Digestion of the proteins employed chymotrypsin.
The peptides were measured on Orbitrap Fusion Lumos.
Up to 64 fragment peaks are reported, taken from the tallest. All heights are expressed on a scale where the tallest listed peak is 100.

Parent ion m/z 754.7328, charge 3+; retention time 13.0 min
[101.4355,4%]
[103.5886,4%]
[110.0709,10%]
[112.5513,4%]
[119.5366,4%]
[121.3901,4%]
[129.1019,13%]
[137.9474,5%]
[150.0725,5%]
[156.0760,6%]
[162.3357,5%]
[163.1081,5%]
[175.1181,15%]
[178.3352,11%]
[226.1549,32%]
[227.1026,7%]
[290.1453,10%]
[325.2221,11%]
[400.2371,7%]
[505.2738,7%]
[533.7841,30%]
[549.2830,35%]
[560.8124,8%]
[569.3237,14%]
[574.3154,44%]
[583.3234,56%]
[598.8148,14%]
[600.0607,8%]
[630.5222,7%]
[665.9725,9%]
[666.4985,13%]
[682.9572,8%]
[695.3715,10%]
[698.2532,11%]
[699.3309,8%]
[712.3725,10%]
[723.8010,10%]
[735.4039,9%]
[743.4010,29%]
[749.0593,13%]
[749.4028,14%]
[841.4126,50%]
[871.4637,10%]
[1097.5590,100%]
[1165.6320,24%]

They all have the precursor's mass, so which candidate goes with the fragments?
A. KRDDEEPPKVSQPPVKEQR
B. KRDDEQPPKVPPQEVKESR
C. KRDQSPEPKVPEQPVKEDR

C, that is, KRDQSPEPKVPEQPVKEDR.

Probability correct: 0.99
Assignments: 175.1181 -> y1, 226.1549 -> int. PK, 227.1026 -> int. PE, 290.1453 -> y2, 325.2221 -> int. PKV, 533.7841 -> b9 2+, 549.2830 -> y9 2+, 574.3154 -> b10-H2O 2+, 583.3234 -> b10 2+, 598.8148 -> y10 2+, 712.3725 -> b6, 743.4010 -> y6, 749.0593 -> precursor-NH3 3+, 841.4126 -> b7, 871.4637 -> y7, 1097.5590 -> y9, 1165.6320 -> b10